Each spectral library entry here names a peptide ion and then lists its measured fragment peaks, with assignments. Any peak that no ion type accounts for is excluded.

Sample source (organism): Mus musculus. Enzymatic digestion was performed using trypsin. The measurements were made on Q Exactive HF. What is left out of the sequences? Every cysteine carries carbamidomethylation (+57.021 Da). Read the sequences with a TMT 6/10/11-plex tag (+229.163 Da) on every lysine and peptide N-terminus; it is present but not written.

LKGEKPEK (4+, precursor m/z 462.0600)
(230.1704, 1000) (intact tag)|(315.2600, 80) (a1)|(343.2547, 102) (b1)|(376.2762, 224) (y1)|(443.7924, 78) (b4++)|(480.3184, 45) (y4++)|(501.6568, 23) (y7+++)|(505.3185, 61) (y2)|(602.3722, 337) (y3)|(886.5762, 52) (b4)
Confidence: 90%

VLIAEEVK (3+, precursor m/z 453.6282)
(102.0555, 358) (immonium E)|(173.0922, 55) (int(AE-CO))|(201.0869, 56) (int(AE))|(230.1703, 537) (intact tag)|(231.0979, 14) (int(EE-CO))|(241.0819, 43) (int(EE-H2O))|(259.0921, 23) (int(EE))|(301.2438, 186) (a1)|(329.2386, 515) (b1)|(376.2759, 1000) (y1)|
(414.3291, 77) (a2)|(442.3229, 881) (b2)|(475.3446, 361) (y2)|(527.4119, 103) (a3)|(555.4075, 565) (b3)|(586.3763, 66) (y3-H2O)|(598.4502, 22) (a4)|(604.3873, 143) (y3)|(626.4447, 334) (b4)|(715.4177, 25) (y4-H2O)|
(727.4905, 19) (a5)|(733.4312, 24) (y4)|(755.4875, 179) (b5)|(856.5321, 16) (a6)|(884.5261, 38) (b6)
Confidence: 99%

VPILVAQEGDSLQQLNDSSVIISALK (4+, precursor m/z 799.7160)
(101.0715, 117) (immonium Q)|(173.1287, 54) (int(SL-CO))|(183.1131, 49) (int(SL-H2O))|(183.1494, 38) (int(PI-CO))|(200.1033, 167) (int(AQ))|(201.1237, 55) (int(SL))|(203.0661, 38) (int(DS))|(211.1445, 81) (int(PI))|(213.1603, 36) (int(LV))|(228.1344, 36) (int(LN))|
(230.0774, 78) (int(ND))|(230.1705, 432) (intact tag)|(240.0983, 94) (int(QE-H2O))|(242.1500, 63) (int(LQ))|(257.1245, 72) (int(QQ))|(258.1088, 78) (int(QE))|(260.0880, 37) (int(GDS))|(301.2440, 148) (a1)|(324.2283, 77) (int(PIL))|(329.1459, 56) (int(AQE))|
(329.2388, 510) (b1)|(343.1620, 42) (int(LND))|(370.2084, 37) (int(LQQ))|(376.2758, 829) (y1)|(426.2914, 40) (b2)|(489.3604, 651) (y2)|(511.3833, 51) (a3)|(539.3764, 420) (b3)|(560.3979, 365) (y3)|(624.4663, 69) (a4)|
(629.4218, 50) (y4-H2O)|(647.4301, 720) (y4)|(652.4606, 1000) (b4)|(723.5342, 39) (a5)|(751.5294, 709) (b5)|(760.5142, 356) (y5)|(822.5667, 354) (b6)|(873.5988, 170) (y6)|(950.6252, 171) (b7)|(1079.6714, 83) (b8)|
(1251.7180, 40) (b10)|(1320.7372, 41) (b11-H2O)|(1338.7446, 49) (b11)
Confidence: 99%

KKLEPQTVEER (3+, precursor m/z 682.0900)
(112.0874, 80) (immonium R-NH3)|(158.0925, 137) (y1-NH3)|(175.1191, 612) (y1)|(230.1704, 1000) (intact tag)|(304.1618, 526) (y2)|(472.8487, 71) (b2++)|(529.3889, 78) (b3++)|(587.4296, 133) (b1)|(593.9100, 344) (b4++)|(706.4667, 193) (b6++)|
(747.9834, 77) (b7-H2O++)|(756.9910, 156) (b7++)|(858.4324, 553) (y7)|(871.0494, 77) (b9++)|(1100.5585, 75) (y9)
Confidence: 90%

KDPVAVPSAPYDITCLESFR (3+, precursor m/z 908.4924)
(120.0812, 490) (immonium F)|(133.0433, 64) (immonium C(cam))|(136.0761, 51) (immonium Y)|(157.0973, 70) (int(PS-CO))|(167.0818, 199) (int(PS-H2O))|(175.1192, 174) (y1)|(185.0922, 114) (int(PS))|(230.1705, 584) (intact tag)|(351.7314, 1000) (b2++)|(376.1504, 241) (int(PYD))|
(400.2542, 78) (b3++)|(409.2204, 117) (y3)|(449.7923, 482) (b4++)|(485.3109, 758) (b5++)|(534.8459, 156) (b6++)|(587.4281, 79) (b1)|(702.4562, 362) (b2)|(811.3798, 63) (y6)|(870.5823, 72) (a4)|(898.5779, 146) (b4)|
(912.4258, 132) (y7)|(941.6202, 81) (a5)|(969.6155, 232) (b5)|(1025.5111, 209) (y8)|(1068.6829, 91) (b6)|(1140.5356, 130) (y9)|(1303.5977, 68) (y10)|(1400.6531, 154) (y11)|(1655.7759, 115) (y14)
Confidence: 99%